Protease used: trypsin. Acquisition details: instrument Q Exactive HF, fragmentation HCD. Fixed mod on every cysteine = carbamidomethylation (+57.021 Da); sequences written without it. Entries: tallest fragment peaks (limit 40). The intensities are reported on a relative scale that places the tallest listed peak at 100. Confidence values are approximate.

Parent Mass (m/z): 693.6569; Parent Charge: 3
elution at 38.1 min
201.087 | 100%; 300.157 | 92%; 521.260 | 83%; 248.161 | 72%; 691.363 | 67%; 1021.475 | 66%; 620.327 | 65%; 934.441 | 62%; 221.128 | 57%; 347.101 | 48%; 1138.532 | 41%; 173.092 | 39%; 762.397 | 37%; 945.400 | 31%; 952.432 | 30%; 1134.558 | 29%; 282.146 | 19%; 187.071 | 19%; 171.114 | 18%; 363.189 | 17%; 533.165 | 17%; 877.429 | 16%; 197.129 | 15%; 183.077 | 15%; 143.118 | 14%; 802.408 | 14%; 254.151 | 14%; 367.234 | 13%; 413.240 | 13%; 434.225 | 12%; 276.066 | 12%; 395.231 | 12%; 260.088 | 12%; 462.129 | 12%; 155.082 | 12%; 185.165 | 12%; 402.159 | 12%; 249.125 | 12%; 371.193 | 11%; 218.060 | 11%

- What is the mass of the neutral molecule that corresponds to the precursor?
  The value is 2077.949 Da, the product of (m/z − 1.00728) and 3.

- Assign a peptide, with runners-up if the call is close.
  EAVIADCGELSGDAAVSADTK (prob. 0.99)

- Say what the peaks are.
  AV-CO internal 143.118; AV internal 171.114; a_2+ 173.092; b_2-H2O+ 183.077; AD internal 187.071; b_2+ 201.087; CG internal 218.060; y_2+ 248.161; SGD internal 260.088; DC internal 276.066; b_3-H2O+ 282.146; b_3+ 300.157; ADC internal 347.101; y_3+ 363.189; b_4-H2O+ 395.231; b_4+ 413.240; y_4+ 434.225; DCGE internal 462.129; y_5+ 521.260; y_6+ 620.327; y_7+ 691.363; y_8+ 762.397; y_9+ 877.429; y_10+ 934.441; b_9+ 945.400; y_11+ 1021.475; y_12+ 1134.558

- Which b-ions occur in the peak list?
  b2, b3, b4 and b9.